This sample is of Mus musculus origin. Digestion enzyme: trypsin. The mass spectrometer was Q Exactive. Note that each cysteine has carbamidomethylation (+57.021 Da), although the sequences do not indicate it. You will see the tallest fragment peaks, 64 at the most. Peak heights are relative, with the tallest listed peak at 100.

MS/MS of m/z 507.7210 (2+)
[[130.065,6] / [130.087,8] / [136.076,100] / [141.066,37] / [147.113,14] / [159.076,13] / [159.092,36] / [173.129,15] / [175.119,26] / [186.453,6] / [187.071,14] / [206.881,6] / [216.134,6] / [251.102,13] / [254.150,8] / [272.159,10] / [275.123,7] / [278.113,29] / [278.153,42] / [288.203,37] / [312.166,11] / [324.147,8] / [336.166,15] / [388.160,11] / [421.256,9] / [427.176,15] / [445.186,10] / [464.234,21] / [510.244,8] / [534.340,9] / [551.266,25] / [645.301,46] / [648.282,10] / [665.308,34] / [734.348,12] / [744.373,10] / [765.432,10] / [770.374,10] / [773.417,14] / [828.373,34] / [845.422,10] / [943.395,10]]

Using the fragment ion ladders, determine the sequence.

The precursor appears at m/z 507.7210 with charge 2+; its neutral mass is 1013.427 Da.

Starting from water plus a proton (19.018), the y series reads from the C-terminus:
y1 147.113: +128.095 = K
y2 278.153: +131.040 = M
y3 464.234: +186.081 = W
y4 551.266: +87.032 = S
y5 665.308: +114.042 = N
y6 828.373: +163.065 = Y
y7 943.395: +115.022 = D
What remains between the final y ion and the whole peptide (MH+)? 71.04 = A

So the match is ADYNSWMK, and its mass works out to 1013.428 Da.

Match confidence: high, 99%
Labelled peaks:
ion	m/z
y1-NH3	130.09
Y immonium	136.08
y1	147.11
a2	159.08
W immonium	159.09
b2	187.07
int. YN	278.11
y2	278.15
y5-H2O²⁺	324.15
int. NSW	388.16
y3	464.23
y4	551.27
y5-NH3	648.28
y5	665.31
y6	828.37
y7	943.40